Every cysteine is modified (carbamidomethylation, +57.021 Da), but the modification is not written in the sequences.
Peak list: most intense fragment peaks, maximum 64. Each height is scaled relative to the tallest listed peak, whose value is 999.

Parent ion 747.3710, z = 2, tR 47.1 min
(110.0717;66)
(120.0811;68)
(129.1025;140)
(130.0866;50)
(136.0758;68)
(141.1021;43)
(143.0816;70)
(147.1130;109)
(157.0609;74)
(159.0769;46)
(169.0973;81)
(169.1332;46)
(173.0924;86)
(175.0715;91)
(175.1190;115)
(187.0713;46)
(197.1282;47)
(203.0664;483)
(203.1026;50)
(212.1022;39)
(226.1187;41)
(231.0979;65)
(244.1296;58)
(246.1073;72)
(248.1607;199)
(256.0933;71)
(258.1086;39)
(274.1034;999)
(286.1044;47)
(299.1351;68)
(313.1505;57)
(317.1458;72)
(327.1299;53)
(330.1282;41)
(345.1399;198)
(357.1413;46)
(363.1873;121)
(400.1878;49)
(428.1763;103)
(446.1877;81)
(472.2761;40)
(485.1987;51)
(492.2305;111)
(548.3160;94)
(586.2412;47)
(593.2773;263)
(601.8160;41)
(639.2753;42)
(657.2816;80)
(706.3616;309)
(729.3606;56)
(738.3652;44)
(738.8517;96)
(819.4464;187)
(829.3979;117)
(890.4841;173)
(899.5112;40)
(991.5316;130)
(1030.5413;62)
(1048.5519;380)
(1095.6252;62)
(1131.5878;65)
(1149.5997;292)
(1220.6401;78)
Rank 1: SDAATGTAILTEDTK 0.99
Mods: none; Mass error: +1.2 ppm; Cleavages seen: 13 of 14; Taxon: Ectocarpus siliculosus; Measured neutral mass: 1492.727 Da; Order not fixed by the main ion series: S1-D2
Ion assignments:
  147.1130 y1
  248.1607 y2
  363.1873 y3
  492.2305 y4
  593.2773 y5
  706.3616 y6
  819.4464 y7
  890.4841 y8
  991.5316 y9
  1048.5519 y10
  1149.5997 y11
  1220.6401 y12
  203.0664 b2
  274.1034 b3
  345.1399 b4
  446.1877 b5
  129.1025 y1-H2O
  130.0866 y1-NH3
  1030.5413 y10-H2O
  1131.5878 y11-H2O
  601.8160 y12-H2O^2+
  256.0933 b3-H2O
  327.1299 b4-H2O
  428.1763 b5-H2O
  485.1987 b6-H2O
  586.2412 b7-H2O
  657.2816 b8-H2O
  175.0715 a2
  246.1073 a3
  317.1458 a4
  738.3652 prec-H2O^2+
  738.8517 prec-NH3^2+
  143.0816 internal-AA
  159.0769 internal-TG
  173.0924 internal-AT
  187.0713 internal-DA
  203.1026 internal-TE-CO
  226.1187 internal-AAT-H2O
  231.0979 internal-TE
  244.1296 internal-AAT
  258.1086 internal-DAA

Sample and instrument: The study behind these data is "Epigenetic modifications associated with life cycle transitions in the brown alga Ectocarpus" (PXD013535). Sampled organism(s): Ectocarpus siliculosus. Sample conditions: strain: Ec32; material: histones from isolated nuclei; extract: acid-extracted histones, SDS-PAGE gel band, protease digest. Digestion protease: trypsin. Instrument: Q Exactive HF-X, HCD.